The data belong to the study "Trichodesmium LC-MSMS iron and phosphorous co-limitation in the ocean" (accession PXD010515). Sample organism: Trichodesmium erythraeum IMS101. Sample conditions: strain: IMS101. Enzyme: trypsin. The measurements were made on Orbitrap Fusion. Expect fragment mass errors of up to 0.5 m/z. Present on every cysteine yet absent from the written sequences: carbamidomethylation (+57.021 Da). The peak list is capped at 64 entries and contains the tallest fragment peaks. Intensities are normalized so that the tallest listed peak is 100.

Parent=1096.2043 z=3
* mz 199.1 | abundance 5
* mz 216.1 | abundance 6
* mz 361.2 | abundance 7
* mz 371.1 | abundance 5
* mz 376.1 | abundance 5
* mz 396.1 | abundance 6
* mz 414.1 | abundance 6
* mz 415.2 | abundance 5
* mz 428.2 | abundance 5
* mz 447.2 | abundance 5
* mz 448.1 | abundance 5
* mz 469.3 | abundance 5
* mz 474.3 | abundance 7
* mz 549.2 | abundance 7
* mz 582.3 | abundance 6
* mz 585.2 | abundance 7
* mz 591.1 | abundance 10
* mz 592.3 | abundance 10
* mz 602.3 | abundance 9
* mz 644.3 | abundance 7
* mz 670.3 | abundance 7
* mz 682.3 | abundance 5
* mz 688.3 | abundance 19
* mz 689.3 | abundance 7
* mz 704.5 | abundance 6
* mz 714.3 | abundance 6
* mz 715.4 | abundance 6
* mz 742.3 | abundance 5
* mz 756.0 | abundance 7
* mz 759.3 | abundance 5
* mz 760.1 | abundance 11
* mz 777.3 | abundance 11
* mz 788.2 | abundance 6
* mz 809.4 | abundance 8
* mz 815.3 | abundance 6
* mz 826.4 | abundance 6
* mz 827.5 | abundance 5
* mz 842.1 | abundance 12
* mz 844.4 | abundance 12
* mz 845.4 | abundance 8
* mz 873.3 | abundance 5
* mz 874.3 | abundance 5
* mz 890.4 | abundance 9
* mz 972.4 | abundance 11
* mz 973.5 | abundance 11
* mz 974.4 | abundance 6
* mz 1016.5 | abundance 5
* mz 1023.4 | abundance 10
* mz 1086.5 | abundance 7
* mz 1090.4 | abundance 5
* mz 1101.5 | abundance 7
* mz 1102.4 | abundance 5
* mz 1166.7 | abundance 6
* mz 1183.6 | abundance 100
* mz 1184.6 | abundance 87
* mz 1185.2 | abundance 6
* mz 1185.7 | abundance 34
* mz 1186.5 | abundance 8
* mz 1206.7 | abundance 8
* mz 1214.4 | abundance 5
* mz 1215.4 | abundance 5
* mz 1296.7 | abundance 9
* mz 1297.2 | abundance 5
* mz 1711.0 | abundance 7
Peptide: DITNM[Oxidation]ADIPSGETTDPTSQIPIEELQLSVR
P(correct): 90%
Mods: oxidation on M5
Formula: C138H228N36O54S
Theoretical neutral mass: 3285.5922 Da
Matched intensity: 51%
Backbone bonds with an ion: 11 of 29
Organism: Trichodesmium erythraeum
Order not fixed by the main ion series: D1-M5, A6-D7, P9-Q19, E24-L25, S28-R30
Fragment matches: y3 = 361.2, y4 = 474.3, y5 = 602.3, y7 = 844.4, y8 = 973.5, y9 = 1086.5, y10 = 1183.6, y11 = 1296.7, b5 = 591.1, b7 = 777.3, b8 = 890.4, y5-17 = 585.2, y7-18 = 826.4, y10-17 = 1166.7, b6-18 = 644.3, b7-18 = 759.3, b7-17 = 760.1, b8-17 = 873.3, y8 M+1 = 974.4, y10 M+1 = 1184.6